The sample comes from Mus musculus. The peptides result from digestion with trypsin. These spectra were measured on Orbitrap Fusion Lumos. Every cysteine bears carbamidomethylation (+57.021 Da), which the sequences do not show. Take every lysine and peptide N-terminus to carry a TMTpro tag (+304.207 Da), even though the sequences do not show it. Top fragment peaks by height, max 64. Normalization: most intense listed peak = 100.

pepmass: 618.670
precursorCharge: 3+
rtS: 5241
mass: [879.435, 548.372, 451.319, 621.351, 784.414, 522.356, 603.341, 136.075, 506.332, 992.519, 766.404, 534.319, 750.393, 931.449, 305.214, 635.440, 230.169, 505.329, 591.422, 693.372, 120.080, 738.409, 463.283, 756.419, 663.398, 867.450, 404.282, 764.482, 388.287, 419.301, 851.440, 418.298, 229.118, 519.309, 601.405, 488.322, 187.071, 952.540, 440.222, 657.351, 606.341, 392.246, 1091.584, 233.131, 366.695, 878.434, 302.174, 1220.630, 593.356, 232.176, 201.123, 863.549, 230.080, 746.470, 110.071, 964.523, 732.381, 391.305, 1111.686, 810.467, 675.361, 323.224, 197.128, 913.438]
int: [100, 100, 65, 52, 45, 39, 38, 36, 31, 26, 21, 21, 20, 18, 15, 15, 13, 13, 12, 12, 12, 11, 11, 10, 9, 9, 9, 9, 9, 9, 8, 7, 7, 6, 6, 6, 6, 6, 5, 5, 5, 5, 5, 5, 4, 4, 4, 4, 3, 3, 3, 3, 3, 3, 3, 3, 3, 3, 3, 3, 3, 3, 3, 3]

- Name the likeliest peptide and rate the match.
  SAASYM[Oxidation]LFDPK
Confidence in the match: 0.99
Competing matches: none found

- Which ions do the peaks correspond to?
  immonium F (120.080), immonium Y (136.075), intact tag (305.214), b(1) (392.246), y(1) (451.319), b(2) (463.283), b(3) (534.319), y(2) (548.372), a(4) (593.356), b(4)-H2O (603.341), b(4) (621.351), y(3) (663.398), a(5) (756.419), b(5)-H2O (766.404), b(5) (784.414), y(4) (810.467), b(6)-CH4SO (867.450), b(6)-H2O (913.438), b(6) (931.449)
Probably mixed in: VDSSGEIVELAK [z=3] - b(2) (519.309), y(2) (522.356), b(3) (606.341), y(3) (635.440), b(4) (693.372), b(5) (750.393), y(4) (764.482), y(5) (863.549), b(6) (879.435), b(7) (992.519), b(8) (1091.584), b(9) (1220.630)